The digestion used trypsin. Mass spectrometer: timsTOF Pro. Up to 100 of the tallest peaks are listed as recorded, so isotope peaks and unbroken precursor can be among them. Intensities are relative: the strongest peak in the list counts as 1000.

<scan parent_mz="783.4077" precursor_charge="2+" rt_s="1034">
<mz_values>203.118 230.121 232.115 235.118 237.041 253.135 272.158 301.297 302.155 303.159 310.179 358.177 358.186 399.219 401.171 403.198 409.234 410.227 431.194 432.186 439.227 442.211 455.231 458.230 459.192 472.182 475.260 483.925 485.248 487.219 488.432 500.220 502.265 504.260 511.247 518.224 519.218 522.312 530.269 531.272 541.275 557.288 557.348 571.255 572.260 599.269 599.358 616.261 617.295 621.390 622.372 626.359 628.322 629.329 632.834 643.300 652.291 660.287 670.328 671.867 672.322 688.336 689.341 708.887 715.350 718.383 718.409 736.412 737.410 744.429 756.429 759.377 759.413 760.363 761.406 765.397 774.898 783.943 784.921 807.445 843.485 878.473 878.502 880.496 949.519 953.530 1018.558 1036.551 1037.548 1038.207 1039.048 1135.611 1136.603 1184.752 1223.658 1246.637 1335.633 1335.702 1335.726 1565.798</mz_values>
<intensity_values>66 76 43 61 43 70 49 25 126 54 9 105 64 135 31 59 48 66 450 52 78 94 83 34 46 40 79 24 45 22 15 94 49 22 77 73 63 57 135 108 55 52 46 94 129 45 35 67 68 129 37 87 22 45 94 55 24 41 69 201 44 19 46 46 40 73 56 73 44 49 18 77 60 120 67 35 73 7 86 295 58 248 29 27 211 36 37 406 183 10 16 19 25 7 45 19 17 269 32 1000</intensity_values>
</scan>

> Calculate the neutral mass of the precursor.
Using (m/z − 1.00728) × 2, the mass is 1564.801 Da.

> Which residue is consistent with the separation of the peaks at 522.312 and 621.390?
It works out to 99.078, which fits valine (V) (residue mass 99.068).

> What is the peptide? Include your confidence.
- MVAEVSAAADVLRPH, very high

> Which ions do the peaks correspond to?
1565.798: p+
431.194: b4+
1036.551: y10+
807.445: y7+
1335.702: y13+
878.473: y8+
949.519: y9+
1037.548: y10+ 13C
530.269: b5+
621.390: y5+
302.155: b3+
632.834: y12++
475.260: y9++
759.377: b8+
736.412: y6+
774.898: p-NH3++
670.328: b7-H2O+
617.295: b6+
203.118: a2+
235.118: y2-H2O+
403.198: a4+
522.312: y4+
718.409: y6-H2O+
303.159: b3+ 13C
502.265: a5+
409.234: y3+
708.887: y14-H2O++
737.410: y6+ 13C
1018.558: y10-H2O+
688.336: b7+
1135.611: y11+
1246.637: y12-H2O+

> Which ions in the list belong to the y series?
y3, y4, y5, y6, y7, y8, y9, y10, y11, y12 and y13.

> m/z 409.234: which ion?
The peak at m/z 409.234 belongs to y3+, i.e. the last 3 residues (RPH), charge 1+.

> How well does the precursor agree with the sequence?
By calculation the m/z is 783.4089, which means an error of -1.5 ppm.

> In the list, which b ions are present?
b3, b4, b5, b6, b7 and b8.